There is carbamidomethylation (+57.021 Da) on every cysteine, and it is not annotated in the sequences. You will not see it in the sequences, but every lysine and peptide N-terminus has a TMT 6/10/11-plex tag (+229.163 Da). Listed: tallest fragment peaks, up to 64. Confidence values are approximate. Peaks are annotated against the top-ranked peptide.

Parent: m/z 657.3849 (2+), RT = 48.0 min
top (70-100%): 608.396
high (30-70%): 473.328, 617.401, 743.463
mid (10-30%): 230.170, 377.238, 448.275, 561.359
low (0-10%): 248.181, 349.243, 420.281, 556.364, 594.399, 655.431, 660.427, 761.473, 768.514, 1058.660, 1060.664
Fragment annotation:
| m/z | ion |
|---|---|
| 230.170 | intact tag |
| 349.243 | a1 |
| 377.238 | b1 |
| 420.281 | a2 |
| 448.275 | b2 |
| 473.328 | y2 |
| 556.364 | y3-98 |
| 561.359 | b3 |
| 608.396 | precursor-98^2 |
| 655.431 | y4-98 |
| 660.427 | b4 |
| 743.463 | b5-98 |
| 768.514 | y5-98 |
Ranked matches:
  FALVT[Phospho]PK, 0.99
Modified residues: phosphorylation on T5
Calculated mass: 1312.7562 Da
Mass error: -0.7 ppm
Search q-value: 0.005
Protein's organism: Homo sapiens
Precursor neutral mass: 1312.755 Da
Order not fixed by the main ion series: P6-K7

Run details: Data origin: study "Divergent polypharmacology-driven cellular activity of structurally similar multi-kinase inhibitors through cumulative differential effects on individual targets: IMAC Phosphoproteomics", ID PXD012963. The sample material stems from Homo sapiens. The protease used was trypsin. Which instrument? Q Exactive.